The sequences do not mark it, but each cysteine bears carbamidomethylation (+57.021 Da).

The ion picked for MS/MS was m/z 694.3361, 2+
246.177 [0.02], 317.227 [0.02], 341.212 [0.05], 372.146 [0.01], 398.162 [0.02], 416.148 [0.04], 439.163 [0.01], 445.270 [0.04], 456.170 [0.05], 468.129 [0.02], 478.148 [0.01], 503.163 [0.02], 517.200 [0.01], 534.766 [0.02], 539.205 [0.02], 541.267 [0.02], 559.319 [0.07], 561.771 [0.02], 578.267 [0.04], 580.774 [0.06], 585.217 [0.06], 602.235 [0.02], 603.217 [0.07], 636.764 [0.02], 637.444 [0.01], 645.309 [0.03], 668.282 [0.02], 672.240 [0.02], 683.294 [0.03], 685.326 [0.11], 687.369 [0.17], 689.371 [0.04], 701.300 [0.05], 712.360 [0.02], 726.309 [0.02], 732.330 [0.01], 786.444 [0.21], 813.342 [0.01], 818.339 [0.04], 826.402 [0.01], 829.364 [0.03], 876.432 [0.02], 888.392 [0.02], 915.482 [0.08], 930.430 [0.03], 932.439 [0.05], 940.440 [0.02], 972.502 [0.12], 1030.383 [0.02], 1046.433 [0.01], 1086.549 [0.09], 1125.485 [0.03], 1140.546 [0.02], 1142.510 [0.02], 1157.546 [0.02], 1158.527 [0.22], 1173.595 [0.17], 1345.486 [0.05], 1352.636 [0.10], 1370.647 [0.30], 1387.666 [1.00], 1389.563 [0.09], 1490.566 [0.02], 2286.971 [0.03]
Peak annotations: y2 246.177, y4 445.270, y5 559.319, y6 687.369, y7 786.444, y8 915.482, y9 972.502, y10 1086.549, y11 1173.595, b6 602.235, b7 701.300, b8 829.364, b11 1142.510, y10-H2O^2 534.766, b4-H2O 398.162, b5-NH3 456.170, b6-NH3 585.217, b7-H2O 683.294, b11-NH3 1125.485, precursor-H2O^2 685.326, precursor 1387.666
Peptide call: VDSNGEVQNQAVK
Reliability: 0.99
Other possibilities: -
Modifications: none
Molecular formula: C56H94N18O23
Theoretical neutral mass: 1386.6739 Da
Precursor error: -11.7 ppm
Backbone bonds with an ion: 9 of 12
Protein match: TATA-binding protein interacting (TIP20) domain-containing protein (PDIGIT_LOCUS14355, A0A9W4UUV6)
Measured neutral mass: 1386.658 Da
Cleavage: one end was not made by the enzyme

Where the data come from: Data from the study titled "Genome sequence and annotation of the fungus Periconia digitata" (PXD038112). The sample was taken from Periconia digitata. The sample: strain: Y3 (CNCM I-4278); material: mycelium. Proteins were proteolysed with trypsin. Instrument = timsTOF Pro.